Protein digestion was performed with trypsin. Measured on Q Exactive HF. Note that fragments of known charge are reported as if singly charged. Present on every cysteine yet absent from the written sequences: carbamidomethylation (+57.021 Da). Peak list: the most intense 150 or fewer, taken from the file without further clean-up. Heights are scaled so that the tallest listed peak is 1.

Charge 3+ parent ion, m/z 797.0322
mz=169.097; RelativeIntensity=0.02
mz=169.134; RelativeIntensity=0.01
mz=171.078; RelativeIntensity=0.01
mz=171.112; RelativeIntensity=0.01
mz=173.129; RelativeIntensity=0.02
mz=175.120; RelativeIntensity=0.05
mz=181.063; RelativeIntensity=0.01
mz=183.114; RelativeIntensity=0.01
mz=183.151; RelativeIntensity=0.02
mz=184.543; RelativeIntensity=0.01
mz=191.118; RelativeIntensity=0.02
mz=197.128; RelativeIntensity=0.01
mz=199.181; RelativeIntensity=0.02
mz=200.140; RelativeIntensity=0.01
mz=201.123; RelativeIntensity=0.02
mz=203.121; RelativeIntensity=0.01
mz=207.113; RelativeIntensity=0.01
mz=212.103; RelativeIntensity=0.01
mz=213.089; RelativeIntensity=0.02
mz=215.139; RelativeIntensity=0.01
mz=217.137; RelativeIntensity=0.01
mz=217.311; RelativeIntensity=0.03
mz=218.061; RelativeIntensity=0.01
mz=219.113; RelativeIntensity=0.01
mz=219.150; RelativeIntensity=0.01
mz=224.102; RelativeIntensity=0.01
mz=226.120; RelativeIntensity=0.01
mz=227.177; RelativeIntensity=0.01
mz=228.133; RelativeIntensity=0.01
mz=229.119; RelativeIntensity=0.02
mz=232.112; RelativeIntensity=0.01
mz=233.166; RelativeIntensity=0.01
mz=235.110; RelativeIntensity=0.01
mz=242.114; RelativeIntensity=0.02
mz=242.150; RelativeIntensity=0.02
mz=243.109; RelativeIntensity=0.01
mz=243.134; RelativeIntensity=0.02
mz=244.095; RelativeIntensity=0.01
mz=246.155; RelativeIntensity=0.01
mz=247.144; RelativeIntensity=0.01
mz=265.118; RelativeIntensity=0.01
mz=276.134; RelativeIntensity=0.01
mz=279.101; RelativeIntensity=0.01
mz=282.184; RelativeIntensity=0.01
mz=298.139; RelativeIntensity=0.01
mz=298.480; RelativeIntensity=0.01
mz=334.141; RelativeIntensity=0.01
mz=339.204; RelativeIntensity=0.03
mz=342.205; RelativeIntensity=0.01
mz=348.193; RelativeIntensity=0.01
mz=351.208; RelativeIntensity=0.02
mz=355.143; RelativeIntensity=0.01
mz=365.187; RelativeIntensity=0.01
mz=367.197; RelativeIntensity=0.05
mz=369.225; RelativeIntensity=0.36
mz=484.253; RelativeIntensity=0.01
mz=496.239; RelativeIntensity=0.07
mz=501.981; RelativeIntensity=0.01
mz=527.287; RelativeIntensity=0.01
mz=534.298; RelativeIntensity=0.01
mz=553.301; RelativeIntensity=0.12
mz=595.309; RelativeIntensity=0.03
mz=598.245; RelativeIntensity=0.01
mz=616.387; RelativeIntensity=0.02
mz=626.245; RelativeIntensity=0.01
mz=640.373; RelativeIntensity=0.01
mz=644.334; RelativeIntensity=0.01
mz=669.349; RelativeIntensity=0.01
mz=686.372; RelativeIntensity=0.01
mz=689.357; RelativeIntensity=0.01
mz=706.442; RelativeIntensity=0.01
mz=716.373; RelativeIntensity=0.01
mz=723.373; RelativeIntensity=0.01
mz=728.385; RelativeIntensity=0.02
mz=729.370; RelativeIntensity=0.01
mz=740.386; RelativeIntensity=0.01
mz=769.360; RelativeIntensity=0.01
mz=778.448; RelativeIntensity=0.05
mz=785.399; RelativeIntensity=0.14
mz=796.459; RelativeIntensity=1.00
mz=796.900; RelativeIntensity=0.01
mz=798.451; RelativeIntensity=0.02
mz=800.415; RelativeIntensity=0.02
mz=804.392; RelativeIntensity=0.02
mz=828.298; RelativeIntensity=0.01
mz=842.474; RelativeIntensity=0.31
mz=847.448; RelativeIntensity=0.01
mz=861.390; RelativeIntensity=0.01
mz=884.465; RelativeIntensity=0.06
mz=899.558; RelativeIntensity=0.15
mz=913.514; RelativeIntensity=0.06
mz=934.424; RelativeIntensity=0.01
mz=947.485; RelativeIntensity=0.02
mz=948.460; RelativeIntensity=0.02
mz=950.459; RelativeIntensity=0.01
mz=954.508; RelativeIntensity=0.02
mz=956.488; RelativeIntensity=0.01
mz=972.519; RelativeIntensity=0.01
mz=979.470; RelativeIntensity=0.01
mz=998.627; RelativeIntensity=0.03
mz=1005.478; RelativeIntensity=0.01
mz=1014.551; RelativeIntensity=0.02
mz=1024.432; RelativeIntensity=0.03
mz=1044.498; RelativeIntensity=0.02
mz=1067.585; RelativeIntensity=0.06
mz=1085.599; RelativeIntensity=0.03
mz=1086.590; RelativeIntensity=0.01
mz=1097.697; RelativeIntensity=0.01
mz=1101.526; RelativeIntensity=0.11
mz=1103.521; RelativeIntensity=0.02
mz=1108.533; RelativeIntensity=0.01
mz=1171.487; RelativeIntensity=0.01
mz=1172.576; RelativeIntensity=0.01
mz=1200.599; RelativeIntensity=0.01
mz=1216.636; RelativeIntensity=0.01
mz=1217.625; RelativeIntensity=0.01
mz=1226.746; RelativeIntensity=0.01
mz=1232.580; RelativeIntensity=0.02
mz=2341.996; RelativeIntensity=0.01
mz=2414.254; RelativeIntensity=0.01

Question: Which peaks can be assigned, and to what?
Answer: y1 +R at 175.120; y3 +PP at 369.225; y4 +D at 484.253; y6 +ML at 728.385; y7 +G at 785.399; y8 +V at 884.465; y9 +C at 1044.498; y10 +G at 1101.526; y11 +V at 1200.599; b2 +FA at 219.113; b3 +D at 334.141; b5 +YE at 626.245; b7 +SD at 828.298; b9-H2O at 1024.432; b10-H2O at 1171.487; a2 at 191.118; int TFV at 348.193

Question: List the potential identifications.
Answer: FADYESDLTFVGCVGMLDPPR
Certainty: very strong
Also possible: n/a

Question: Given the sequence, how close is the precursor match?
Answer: That is an error of -0.8 ppm, since the calculated m/z is 797.0328.

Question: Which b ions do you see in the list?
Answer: b2, b3, b5 and b7.